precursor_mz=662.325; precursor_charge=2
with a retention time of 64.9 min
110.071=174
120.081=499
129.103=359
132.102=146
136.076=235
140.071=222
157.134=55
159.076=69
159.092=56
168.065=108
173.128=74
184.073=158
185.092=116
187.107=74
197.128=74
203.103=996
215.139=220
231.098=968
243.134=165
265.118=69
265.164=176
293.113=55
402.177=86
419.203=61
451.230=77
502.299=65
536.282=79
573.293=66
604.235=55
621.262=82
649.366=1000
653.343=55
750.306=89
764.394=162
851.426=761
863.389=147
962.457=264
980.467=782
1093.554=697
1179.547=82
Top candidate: TELESDFRDVL
Posterior probability: 0.99
Modifications: none; Molecular formula: C57H90N14O22; Calculated mass: 1322.6354 Da; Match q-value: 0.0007; Organism: Homo sapiens; Precursor neutral mass: 1322.635 Da
Ion assignments:
110.071=174 [?]
120.081=499 [Imm-F]
129.103=359 [?]
132.102=146 [y1]
136.076=235 [?]
140.071=222 [?]
157.134=55 [?]
159.076=69 [?]
159.092=56 [?]
168.065=108 [?]
173.128=74 [?]
184.073=158 [?]
185.092=116 [?]
187.107=74 [?]
197.128=74 [?]
203.103=996 [a2]
215.139=220 [internal EL-CO]
231.098=968 [b2]
243.134=165 [internal EL]
265.118=69 [?]
265.164=176 [?]
293.113=55 [?]
402.177=86 [?]
419.203=61 [internal DFR]
451.230=77 [?]
502.299=65 [y4]
536.282=79 [?]
573.293=66 [?]
604.235=55 [?]
621.262=82 [?]
649.366=1000 [y5]
653.343=55 [?]
750.306=89 [?]
764.394=162 [y6]
851.426=761 [y7]
863.389=147 [?]
962.457=264 [y8-H2O]
980.467=782 [y8]
1093.554=697 [y9]
1179.547=82 [?]

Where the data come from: This one is from Homo sapiens. The peptides were measured without protease digestion. Data acquired on orbitrap.